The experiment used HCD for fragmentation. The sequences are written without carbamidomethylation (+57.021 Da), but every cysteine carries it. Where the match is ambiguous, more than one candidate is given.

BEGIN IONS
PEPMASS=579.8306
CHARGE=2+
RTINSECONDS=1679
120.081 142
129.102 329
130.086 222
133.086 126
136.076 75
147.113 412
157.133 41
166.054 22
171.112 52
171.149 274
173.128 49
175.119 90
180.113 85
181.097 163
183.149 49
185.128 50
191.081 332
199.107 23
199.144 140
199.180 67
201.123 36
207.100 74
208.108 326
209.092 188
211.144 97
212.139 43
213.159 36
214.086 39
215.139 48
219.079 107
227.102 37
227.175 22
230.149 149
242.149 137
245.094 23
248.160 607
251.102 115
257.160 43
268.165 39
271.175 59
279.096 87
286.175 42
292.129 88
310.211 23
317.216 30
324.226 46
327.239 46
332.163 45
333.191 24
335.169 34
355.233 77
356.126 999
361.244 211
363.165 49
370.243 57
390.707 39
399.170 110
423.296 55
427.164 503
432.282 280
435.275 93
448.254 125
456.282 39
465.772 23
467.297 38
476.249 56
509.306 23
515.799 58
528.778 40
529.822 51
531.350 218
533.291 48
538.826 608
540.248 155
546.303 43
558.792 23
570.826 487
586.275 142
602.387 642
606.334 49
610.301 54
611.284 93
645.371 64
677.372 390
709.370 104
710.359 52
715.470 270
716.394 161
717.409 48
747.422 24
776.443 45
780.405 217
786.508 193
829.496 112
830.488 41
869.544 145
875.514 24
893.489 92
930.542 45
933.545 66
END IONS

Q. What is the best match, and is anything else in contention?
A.
1) QPM[Oxidation]ALAVALTK - high, 99%

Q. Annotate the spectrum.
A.
129.102  y(1)-H2O
130.086  y(1)-NH3
147.113  y(1)
157.133  int AL-CO
171.112  int AV
185.128  int AL
208.108  b(2)-H2O
209.092  b(2)-NH3
215.139  int LT
219.079  int M[Oxidation]A
230.149  y(2)-H2O
242.149  int AVA
245.094  int PM[Oxidation]
248.160  y(2)
268.165  int ALT-H2O
286.175  int ALT
332.163  int M[Oxidation]AL
355.233  int ALAV
356.126  b(3)-NH3
361.244  y(3)
427.164  b(4)-NH3
432.282  y(4)
515.799  y(10)^2
531.350  y(5)
540.248  b(5)-NH3
570.826  precursor-H2O^2
602.387  y(6)
610.301  b(6)-H2O
611.284  b(6)-NH3
709.370  b(7)-H2O
710.359  b(7)-NH3
715.470  y(7)
780.405  b(8)-H2O
786.508  y(8)
869.544  y(9)-CH4SO
893.489  b(9)-H2O
933.545  y(9)

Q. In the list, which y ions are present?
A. y1, y2, y3, y4, y5, y6, y7, y8, y9 and y10.